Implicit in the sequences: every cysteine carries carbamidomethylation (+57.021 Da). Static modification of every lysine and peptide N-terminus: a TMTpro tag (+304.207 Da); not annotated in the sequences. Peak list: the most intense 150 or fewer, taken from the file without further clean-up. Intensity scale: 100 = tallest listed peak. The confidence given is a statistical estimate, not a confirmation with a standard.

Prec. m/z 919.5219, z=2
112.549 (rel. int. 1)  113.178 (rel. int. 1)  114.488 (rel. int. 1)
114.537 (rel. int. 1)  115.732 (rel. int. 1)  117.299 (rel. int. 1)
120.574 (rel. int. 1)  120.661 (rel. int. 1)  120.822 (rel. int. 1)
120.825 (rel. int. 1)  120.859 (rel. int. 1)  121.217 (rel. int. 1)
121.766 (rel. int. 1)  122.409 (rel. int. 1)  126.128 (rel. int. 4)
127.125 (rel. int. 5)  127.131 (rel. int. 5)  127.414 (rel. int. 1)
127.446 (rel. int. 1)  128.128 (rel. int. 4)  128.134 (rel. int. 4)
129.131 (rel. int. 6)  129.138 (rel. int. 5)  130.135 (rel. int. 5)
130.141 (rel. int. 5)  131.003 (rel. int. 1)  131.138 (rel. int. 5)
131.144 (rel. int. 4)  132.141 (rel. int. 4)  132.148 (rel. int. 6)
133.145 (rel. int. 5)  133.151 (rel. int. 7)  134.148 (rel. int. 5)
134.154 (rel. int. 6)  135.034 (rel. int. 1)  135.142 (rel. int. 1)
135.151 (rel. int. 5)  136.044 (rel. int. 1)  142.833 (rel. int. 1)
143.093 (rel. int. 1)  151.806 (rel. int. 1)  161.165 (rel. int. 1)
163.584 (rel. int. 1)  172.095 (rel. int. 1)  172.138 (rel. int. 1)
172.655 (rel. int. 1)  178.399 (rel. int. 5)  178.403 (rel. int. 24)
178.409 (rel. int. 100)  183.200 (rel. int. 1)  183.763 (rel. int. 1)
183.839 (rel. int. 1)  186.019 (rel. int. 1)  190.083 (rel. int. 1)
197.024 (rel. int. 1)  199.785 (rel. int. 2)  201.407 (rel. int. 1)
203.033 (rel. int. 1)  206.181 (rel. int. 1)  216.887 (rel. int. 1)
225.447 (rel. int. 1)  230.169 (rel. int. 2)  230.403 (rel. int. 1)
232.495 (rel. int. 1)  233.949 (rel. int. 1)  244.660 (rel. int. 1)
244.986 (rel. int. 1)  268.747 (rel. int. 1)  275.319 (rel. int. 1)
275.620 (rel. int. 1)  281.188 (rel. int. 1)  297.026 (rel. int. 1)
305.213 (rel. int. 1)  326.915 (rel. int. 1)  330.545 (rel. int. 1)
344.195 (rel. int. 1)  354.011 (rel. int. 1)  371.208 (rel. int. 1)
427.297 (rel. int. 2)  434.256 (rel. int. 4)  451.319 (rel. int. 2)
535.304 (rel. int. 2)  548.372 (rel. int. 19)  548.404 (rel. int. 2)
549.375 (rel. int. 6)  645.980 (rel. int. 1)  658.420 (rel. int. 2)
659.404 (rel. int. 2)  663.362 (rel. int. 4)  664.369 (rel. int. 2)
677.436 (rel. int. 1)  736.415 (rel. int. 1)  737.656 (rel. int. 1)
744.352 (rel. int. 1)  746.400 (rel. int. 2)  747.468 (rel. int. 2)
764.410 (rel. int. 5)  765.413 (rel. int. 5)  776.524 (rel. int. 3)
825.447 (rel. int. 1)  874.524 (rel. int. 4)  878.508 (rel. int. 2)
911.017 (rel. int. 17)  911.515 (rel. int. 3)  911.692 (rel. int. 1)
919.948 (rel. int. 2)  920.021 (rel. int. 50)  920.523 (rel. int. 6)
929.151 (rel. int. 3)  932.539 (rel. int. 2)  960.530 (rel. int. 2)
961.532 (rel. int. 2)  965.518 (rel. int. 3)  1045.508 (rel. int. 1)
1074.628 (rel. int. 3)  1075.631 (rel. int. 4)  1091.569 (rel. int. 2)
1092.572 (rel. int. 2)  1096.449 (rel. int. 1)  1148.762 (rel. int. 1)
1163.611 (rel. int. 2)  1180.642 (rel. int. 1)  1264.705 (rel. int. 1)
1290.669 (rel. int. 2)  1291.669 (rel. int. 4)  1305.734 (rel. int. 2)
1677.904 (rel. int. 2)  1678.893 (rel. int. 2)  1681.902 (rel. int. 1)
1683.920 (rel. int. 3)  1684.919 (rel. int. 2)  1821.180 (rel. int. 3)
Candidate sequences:
- ETQTPVMAQPK | very strong
Calculated mass: 1837.0265 Da
Precursor error: +1.5 ppm
Bonds covered: 8 of 10
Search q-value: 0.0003
Explained peaks: 126.128 is reporter ion, 127.125 is reporter ion, 127.131 is reporter ion, 128.128 is reporter ion, 128.134 is reporter ion, 129.131 is reporter ion, 129.138 is reporter ion, 130.135 is reporter ion, 130.141 is reporter ion, 131.138 is reporter ion, 131.144 is reporter ion, 132.141 is reporter ion, 132.148 is reporter ion, 133.145 is reporter ion, 133.151 is reporter ion, 134.148 is reporter ion, 134.154 is reporter ion, 135.142 is reporter ion, 135.151 is reporter ion, 305.213 is tag ion, 434.256 is b1, 451.319 is y1, 535.304 is b2, 548.372 is y2, 549.375 is y2 iso1, 658.420 is y3-H2O, 659.404 is y3-NH3, 663.362 is b3, 664.369 is b3 iso1, 736.415 is a4, 746.400 is b4-H2O, 747.468 is y4, 764.410 is b4, 765.413 is b4 iso1, 878.508 is y5, 932.539 is a6, 960.530 is b6, 961.532 is b6 iso1, 1074.628 is y7, 1075.631 is y7 iso1, 1091.569 is b7, 1092.572 is b7 iso1, 1290.669 is b9

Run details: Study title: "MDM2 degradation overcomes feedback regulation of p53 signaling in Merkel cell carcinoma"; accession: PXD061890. The analysed material came from Homo sapiens. Proteolysis: trypsin. The fragmentation method was HCD, and the measurements were made on Orbitrap Fusion Lumos.